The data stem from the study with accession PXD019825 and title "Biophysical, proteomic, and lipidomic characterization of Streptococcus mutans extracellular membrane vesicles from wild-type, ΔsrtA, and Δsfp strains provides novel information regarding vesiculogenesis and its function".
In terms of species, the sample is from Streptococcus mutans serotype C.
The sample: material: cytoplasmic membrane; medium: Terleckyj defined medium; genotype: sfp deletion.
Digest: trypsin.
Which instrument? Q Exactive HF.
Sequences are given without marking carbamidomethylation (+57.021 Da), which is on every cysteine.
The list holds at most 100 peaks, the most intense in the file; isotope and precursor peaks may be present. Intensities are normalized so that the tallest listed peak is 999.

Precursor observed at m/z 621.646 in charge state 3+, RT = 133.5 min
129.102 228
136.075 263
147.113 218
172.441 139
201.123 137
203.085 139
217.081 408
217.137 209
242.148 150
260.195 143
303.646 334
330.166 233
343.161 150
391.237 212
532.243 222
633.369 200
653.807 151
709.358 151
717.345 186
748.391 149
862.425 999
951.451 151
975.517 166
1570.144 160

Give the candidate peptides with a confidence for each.
TDIMAIGDALNDLEMLK - almost certain

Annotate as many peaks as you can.
217.081 -> b2, 330.166 -> b3, 129.102 -> y1-H2O, 532.243 -> b5, 147.113 -> y1, 391.237 -> y3, 633.369 -> y5, 975.517 -> y8, 242.148 -> int AIG, 343.161 -> int LND, 748.391 -> y6, 260.195 -> y2, 203.085 -> int MA

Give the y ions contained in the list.
y1, y2, y3, y5, y6 and y8.

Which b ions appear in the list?
b2, b3 and b5.

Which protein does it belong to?
Cof-type HAD-IIB family hydrolase (IGS65_005730, A0AAX1K0Z1), residues 217 to 233.